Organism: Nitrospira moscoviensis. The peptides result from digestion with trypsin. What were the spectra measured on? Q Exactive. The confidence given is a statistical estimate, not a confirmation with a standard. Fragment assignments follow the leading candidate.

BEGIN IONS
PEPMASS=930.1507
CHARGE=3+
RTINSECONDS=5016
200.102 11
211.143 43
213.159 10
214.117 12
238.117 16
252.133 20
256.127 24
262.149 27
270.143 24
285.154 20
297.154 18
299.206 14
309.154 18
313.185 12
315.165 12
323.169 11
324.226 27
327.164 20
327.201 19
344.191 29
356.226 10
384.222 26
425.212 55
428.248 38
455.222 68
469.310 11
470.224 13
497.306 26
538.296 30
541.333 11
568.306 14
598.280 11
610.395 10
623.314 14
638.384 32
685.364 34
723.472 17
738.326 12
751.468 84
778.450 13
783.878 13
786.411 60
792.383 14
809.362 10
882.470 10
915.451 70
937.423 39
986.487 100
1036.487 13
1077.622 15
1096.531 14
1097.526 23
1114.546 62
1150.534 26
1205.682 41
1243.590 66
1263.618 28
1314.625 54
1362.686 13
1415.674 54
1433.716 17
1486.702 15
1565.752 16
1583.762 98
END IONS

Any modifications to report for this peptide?
No reportable modification.

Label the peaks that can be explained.
y2 +SR (262.15), y3 +Y (425.21), y4 +I (538.30), y5 +F (685.36), y6 +T (786.41), y7 +E (915.45), y8 +A (986.49), y9 +Q (1114.55), y10 +E (1243.59), y11 +A (1314.63), y12 +T (1415.67), y13 +A (1486.70), y14 +P (1583.76), y14^2 (792.38), b3 +GKE (315.17), b4 +L (428.25), b6 +PI (638.38), b7 +L (751.47), b11 (1077.62), b12 +Q (1205.68), y9-18 (1096.53), y9-17 (1097.53), y14-18 (1565.75), y14-17^2 (783.88), b3-18 (297.15), a7 (723.47), AQ internal (200.10), LP internal (211.14), PAS-18 internal (238.12), PAT-18 internal (252.13), PAS internal (256.13), PAT internal (270.14), LPI internal (324.23), PASA internal (327.16), PASAQ internal (455.22), PATAE internal (470.22), PATAEQ internal (598.28)

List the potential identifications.
GKELPILPASAQPATAEQAETFIYSR
P(correct): 99%
Likely co-fragmented peptide: IVGGVAVINVGAATETEMK [z=2] - b2 (213.16), b4 (327.20), b6 (497.31), y6 (738.33), y7 (809.36), y9 (937.42), y10 (1036.49), y11 (1150.53), y12 (1263.62), y13 (1362.69), y14 (1433.72)